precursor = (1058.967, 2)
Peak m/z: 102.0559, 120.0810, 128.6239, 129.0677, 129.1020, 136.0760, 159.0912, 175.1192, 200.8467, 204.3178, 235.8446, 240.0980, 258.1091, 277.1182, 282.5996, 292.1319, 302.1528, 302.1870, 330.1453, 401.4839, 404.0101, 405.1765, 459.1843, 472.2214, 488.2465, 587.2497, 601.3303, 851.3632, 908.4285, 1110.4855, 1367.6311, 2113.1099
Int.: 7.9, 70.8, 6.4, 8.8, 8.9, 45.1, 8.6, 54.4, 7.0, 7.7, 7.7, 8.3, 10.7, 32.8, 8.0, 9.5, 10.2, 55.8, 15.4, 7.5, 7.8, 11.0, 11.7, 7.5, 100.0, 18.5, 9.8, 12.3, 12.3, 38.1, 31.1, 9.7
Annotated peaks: {"y(1)": 175.1192, "y(4)": 488.2465, "y(5)": 601.3303, "y(7)": 908.4285, "y(9)": 1110.4855, "y(12)": 1367.6311, "b(3)": 330.1453, "b(4)": 459.1843, "b(5)": 587.2497, "a(3)": 302.1528, "internal EQ-18": 240.0980, "internal EQ": 258.1091, "internal FE": 277.1182, "internal QY": 292.1319, "internal FEQ": 405.1765, "imm E": 102.0559, "imm F": 120.0810, "imm Y": 136.0760}
Possible peptides:
1. (-17.03)-QAFEQYGTVSDC(+57.02)FLPTDR [0.99]
Modified residues: cyclisation to pyroglutamate on the N-terminus and carbamidomethylation on C12 | Molecular formula: C93H133N23O32S | Monoisotopic mass: 2115.9208 Da | Backbone bonds with an ion: 9 of 17 | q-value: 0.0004 | Protein match: RRM domain-containing protein (PTTT1_LOCUS54228, A0A8J9SJB2) | Organism: Phaeodactylum tricornutum | Precursor neutral mass: 2115.919 Da | Order not shown by the fragments: Q1-F3, G7-V9, S10-D11, C12-F13, P15-D17

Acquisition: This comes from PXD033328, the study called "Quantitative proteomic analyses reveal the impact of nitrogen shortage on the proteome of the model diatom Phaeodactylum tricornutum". organism=Phaeodactylum tricornutum. The protease used was trypsin. Instrument: Q Exactive HF; fragmentation: HCD.